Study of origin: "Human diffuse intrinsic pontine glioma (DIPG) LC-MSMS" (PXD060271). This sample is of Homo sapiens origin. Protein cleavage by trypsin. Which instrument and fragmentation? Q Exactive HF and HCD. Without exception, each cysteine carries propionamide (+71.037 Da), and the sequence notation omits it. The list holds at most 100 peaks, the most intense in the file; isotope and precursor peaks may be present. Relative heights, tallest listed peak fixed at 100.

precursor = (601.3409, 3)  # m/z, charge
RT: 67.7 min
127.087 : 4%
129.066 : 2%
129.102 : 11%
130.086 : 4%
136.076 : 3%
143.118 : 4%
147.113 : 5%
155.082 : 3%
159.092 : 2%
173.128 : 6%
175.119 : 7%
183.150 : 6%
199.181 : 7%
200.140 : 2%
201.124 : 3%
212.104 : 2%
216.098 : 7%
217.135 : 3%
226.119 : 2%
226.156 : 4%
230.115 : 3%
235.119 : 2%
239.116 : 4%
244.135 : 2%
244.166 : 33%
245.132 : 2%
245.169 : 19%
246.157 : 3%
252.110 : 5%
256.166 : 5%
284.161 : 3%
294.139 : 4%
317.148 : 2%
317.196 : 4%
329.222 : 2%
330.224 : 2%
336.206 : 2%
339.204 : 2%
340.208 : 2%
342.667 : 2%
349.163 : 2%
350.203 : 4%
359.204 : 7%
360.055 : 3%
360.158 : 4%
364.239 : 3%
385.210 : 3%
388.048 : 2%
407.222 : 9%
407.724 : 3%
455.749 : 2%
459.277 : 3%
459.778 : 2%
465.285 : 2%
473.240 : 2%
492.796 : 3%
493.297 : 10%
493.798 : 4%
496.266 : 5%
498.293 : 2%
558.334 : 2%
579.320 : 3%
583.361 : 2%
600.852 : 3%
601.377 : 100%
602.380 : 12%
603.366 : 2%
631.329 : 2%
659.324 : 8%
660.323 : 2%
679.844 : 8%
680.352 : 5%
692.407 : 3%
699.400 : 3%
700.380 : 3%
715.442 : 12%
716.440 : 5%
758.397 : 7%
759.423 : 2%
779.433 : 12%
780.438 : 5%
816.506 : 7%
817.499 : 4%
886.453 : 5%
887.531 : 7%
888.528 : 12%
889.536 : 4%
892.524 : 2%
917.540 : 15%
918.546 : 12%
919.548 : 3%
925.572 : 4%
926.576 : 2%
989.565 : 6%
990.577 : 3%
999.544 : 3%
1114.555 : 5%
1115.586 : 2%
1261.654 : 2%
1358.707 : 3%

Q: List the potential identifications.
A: LLHTPHNPISLAM[Oxidation]TLK
Assignment confidence: almost certain, 99%

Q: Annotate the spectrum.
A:
m/z 129.102: y1-H2O
m/z 130.086: y1-NH3
m/z 147.113: y1
m/z 199.181: a2
m/z 350.203: b6²⁺
m/z 364.239: b3
m/z 407.222: b7²⁺
m/z 407.724: b7²⁺ 13C
m/z 455.749: b8²⁺
m/z 465.285: b4
m/z 579.320: y5
m/z 692.407: y6
m/z 699.400: b6
m/z 715.442: y7-CH4SO
m/z 716.440: y7-CH4SO 13C
m/z 779.433: y7
m/z 780.438: y7 13C
m/z 892.524: y8
m/z 925.572: y9-CH4SO
m/z 926.576: y9-CH4SO 13C
m/z 989.565: y9
m/z 990.577: y9 13C

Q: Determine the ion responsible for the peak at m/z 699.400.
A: The signal at m/z 699.400 corresponds to b6, namely the first 6 residues (LLHTPH), charge 1+.

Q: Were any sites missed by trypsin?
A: None present.

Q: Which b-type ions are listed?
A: b3, b4, b6, b7 and b8.